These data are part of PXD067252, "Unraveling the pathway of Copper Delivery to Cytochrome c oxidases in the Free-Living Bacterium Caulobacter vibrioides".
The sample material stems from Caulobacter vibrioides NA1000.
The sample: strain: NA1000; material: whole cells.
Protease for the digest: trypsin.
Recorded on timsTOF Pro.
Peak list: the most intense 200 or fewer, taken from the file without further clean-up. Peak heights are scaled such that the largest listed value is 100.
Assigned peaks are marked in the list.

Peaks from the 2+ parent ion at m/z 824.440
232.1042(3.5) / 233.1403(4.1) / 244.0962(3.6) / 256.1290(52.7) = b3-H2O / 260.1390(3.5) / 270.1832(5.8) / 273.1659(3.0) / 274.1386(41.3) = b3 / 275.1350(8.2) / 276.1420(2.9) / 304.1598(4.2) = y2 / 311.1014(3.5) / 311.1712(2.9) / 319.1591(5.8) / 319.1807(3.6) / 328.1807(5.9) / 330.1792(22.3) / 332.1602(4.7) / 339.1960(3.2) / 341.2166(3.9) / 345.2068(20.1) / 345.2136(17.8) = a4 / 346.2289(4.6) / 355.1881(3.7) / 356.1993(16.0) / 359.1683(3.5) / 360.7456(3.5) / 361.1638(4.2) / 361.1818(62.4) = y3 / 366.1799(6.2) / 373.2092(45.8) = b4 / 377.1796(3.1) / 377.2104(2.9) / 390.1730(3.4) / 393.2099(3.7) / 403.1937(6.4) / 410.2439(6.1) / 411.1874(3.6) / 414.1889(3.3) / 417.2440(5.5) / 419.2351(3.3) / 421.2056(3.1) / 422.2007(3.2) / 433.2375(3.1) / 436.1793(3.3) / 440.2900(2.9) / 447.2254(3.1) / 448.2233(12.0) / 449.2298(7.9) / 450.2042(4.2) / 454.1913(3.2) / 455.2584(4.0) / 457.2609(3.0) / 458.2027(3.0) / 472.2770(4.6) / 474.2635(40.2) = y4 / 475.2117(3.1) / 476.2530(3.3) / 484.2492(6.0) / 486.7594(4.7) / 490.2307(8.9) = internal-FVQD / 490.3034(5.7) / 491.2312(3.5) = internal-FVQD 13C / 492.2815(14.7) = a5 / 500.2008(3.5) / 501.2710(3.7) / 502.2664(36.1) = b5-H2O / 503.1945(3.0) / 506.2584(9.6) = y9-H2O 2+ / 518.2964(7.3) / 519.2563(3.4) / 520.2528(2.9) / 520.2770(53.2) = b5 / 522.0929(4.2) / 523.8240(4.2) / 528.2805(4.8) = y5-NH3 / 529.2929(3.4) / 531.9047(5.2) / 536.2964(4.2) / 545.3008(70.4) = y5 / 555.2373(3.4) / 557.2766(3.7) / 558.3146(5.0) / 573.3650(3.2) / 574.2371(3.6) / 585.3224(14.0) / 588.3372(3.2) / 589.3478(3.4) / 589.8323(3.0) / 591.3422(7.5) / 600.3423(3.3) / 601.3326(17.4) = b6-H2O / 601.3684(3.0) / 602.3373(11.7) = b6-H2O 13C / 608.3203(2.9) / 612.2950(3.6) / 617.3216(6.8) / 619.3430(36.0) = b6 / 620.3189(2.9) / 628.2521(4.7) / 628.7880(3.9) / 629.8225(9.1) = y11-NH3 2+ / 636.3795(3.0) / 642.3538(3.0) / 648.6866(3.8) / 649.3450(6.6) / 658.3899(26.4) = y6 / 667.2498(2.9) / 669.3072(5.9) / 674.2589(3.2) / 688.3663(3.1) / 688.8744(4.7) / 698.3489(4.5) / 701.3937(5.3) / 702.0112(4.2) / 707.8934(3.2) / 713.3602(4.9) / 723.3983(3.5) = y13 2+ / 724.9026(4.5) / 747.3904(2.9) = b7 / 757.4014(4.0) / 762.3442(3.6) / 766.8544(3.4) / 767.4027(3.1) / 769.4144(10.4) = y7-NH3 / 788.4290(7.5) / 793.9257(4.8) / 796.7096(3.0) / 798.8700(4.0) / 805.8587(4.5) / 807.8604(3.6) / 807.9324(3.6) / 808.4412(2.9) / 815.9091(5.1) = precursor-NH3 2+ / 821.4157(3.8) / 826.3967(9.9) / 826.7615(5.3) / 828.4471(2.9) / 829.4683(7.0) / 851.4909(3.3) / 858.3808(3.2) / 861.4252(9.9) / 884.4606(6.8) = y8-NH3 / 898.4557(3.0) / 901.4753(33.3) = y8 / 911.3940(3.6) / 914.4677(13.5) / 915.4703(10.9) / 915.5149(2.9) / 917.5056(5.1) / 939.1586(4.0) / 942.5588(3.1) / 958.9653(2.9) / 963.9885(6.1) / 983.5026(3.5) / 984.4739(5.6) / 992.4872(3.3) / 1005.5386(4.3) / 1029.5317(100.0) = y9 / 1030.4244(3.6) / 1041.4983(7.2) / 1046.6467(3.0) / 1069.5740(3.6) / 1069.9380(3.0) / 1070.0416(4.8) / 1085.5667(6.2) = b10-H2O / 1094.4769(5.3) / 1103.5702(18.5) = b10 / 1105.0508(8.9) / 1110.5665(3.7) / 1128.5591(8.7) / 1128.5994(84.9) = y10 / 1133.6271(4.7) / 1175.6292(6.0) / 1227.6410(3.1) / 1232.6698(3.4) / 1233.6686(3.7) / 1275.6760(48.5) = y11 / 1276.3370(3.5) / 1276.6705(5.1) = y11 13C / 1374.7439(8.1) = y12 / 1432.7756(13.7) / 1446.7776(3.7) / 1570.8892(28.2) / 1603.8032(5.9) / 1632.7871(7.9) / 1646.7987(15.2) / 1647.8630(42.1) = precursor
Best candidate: TTAVFVQDQIAIGER, almost certain, 99%
Modifications: none | Formula: C72H118N20O24 | Matched intensity: 55% | Source protein: Ferrichrome-iron receptor (CCNA_01856, A0A0H3C999) | Position in protein: 453-467 | Observed mass: 1646.865 Da | Residues whose order the peaks leave open: D8-Q9, E14-R15